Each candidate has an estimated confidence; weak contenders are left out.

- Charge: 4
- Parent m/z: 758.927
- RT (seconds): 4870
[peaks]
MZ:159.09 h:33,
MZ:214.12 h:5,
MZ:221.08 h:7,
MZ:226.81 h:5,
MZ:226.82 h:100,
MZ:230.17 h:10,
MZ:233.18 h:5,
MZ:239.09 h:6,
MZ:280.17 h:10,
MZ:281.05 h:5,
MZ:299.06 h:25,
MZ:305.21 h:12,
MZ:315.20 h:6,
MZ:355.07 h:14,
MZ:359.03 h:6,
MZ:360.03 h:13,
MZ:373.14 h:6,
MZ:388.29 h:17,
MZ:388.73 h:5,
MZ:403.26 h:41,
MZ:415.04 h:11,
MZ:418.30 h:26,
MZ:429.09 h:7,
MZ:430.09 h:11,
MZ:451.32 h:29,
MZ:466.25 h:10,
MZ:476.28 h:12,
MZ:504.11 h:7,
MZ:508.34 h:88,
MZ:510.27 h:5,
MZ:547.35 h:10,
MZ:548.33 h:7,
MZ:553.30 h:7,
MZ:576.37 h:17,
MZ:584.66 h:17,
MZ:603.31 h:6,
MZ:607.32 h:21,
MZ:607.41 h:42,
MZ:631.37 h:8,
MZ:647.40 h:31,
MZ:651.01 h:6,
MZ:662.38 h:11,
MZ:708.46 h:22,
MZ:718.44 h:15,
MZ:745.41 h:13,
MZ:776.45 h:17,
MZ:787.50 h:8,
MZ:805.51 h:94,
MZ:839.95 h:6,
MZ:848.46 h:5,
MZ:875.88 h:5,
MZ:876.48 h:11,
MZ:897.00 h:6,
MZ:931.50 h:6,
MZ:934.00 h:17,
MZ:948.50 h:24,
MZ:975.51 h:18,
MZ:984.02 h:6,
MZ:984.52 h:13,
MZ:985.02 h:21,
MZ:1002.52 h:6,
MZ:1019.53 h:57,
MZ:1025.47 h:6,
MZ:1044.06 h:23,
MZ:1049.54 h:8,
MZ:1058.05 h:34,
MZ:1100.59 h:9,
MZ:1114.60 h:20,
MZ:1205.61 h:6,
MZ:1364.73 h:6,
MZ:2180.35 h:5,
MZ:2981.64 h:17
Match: (+304.21)-LGTAEGDAWNK(+304.21)DTFIPTVGK(+304.21)
Certainty: very high, 99%
Next best: none in contention
Mods: a TMTpro tag on the N-terminus, a TMTpro tag on K11 and a TMTpro tag on K20; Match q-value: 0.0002; Protein's organism: Bdellovibrio bacteriovorus; Neutral mass: 3031.679 Da
Annotated peaks: 159.09 (imm(W)), 305.21 (whole tag), 373.14 (int(AEGD)), 403.26 (y(5)++), 418.30 (b(1)), 451.32 (y(1)), 508.34 (y(2)), 547.35 (int(NK(+304.21))), 548.33 (int(K(+304.21)D)), 576.37 (b(3)), 607.41 (y(3)), 647.40 (b(4)), 662.38 (int(NK(+304.21)D)), 708.46 (y(4)), 776.45 (b(5)), 787.50 (y(5)-H2O), 805.51 (y(5)), 848.46 (int(WNK(+304.21)D)), 876.48 (b(11)++), 934.00 (b(12)++), 948.50 (b(7)), 975.51 (b(13)-H2O++), 984.52 (b(13)++), 985.02 (b(13)++ 13C), 1019.53 (b(8)), 1049.54 (b(14)-NH3++), 1058.05 (b(14)++), 1114.60 (b(15)++), 1205.61 (b(9))

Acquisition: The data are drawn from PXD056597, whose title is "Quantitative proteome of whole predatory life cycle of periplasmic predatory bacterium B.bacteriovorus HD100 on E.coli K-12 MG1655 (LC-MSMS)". The origin of the sample is Bdellovibrio bacteriovorus HD100. Cleaved with trypsin. Analysis was carried out on Orbitrap Fusion Lumos.